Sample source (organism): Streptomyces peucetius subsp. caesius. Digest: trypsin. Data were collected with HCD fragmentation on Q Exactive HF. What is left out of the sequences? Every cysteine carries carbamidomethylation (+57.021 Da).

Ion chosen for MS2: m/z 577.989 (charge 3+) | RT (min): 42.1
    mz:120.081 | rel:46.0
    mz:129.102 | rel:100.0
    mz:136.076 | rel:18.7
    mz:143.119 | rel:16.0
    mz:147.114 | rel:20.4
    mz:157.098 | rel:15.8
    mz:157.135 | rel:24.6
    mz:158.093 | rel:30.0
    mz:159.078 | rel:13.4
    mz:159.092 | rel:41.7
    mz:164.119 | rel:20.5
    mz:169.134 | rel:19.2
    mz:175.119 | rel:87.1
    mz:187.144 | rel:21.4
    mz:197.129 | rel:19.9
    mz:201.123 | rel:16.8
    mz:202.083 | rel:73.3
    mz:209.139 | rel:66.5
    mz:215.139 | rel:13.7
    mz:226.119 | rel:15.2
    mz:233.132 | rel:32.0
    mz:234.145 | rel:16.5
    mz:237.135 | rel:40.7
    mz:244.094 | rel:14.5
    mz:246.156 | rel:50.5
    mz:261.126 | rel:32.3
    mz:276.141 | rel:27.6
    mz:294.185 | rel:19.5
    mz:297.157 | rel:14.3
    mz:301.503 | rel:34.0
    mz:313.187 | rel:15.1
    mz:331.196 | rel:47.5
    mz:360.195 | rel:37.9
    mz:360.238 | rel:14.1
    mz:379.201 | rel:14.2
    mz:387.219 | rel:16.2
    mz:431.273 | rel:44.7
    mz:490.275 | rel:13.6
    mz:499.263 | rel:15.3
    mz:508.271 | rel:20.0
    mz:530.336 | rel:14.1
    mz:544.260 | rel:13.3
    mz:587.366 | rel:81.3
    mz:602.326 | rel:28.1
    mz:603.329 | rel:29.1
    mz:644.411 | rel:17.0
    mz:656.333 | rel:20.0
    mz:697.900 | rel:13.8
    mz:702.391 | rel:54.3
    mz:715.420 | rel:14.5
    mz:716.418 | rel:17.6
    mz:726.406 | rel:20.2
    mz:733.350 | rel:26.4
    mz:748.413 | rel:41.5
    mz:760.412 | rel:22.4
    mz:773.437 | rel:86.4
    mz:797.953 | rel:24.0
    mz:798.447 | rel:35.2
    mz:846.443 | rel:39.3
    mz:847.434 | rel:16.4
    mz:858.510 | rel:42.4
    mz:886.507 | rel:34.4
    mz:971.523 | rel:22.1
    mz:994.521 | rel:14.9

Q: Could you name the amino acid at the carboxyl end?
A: R, arginine.

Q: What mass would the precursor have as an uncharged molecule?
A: By the relation M = (m/z − 1.00728) × 3, M is 1730.945 Da.

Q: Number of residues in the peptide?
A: 16 residues.

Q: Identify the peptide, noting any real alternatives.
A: M[Oxidation]KTIDQLLADGVAGKR
Match confidence: 99%

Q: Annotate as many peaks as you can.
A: y1-NH3 = 158.093; y1 = 175.119; ADG internal = 244.094; b2 = 276.141; y6(2+) = 294.185; b3-CH4SO = 313.187; y3 = 360.238; y8(2+) = 387.219; y4 = 431.273; b4 = 490.275; y5 = 530.336; y6 = 587.366; y7 = 702.391; b6 = 733.350; y8 = 773.437; b7 = 846.443; y9 = 886.507

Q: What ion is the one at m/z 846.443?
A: m/z 846.443, ion b7, the first 7 residues (MKTIDQL), charge 1+.

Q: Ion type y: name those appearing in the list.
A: y1, y3, y4, y5, y6, y7, y8 and y9.

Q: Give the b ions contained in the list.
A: b2, b4, b6 and b7.